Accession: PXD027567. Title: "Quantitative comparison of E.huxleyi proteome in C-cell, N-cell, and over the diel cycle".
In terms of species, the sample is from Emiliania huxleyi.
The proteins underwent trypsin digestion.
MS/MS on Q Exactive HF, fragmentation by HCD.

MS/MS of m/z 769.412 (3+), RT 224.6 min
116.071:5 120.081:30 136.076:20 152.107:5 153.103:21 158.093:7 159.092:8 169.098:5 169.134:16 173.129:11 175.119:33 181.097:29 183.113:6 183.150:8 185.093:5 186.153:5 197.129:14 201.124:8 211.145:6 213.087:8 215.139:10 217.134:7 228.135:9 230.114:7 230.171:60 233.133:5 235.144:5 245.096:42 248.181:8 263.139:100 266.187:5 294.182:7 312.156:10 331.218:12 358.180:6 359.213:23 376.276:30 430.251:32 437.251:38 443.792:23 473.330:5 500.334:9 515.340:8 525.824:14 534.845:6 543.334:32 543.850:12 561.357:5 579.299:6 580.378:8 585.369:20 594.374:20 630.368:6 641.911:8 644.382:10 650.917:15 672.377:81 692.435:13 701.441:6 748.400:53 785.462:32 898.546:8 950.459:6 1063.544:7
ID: [+229.1629]-EALELLTPM[+15.9949]LSDPVDYVR
Probability correct: 0.99
Chemical formula: C100[13C]4H169N22[15N]O33S | Theoretical neutral mass: 2305.2078 Da | Cleavages seen: 11 of 17 | Order not fixed by the main ion series: T7-M9, S11-D12, P13-D15, Y16-V17
What each peak is: 175.119 [y1], 437.251 [y3], 748.400 [y6], 950.459 [y8], 1063.544 [y9], 359.213 [b1], 430.251 [b2], 543.334 [b3], 672.377 [b4], 785.462 [b5], 898.546 [b6], 158.093 [y1-NH3], 331.218 [a1], 515.340 [a3], 644.382 [a4], 312.156 [internal DPV], 358.180 [internal PM[+15.9949]L], 136.076 [immonium Y], 230.171 [intact tag]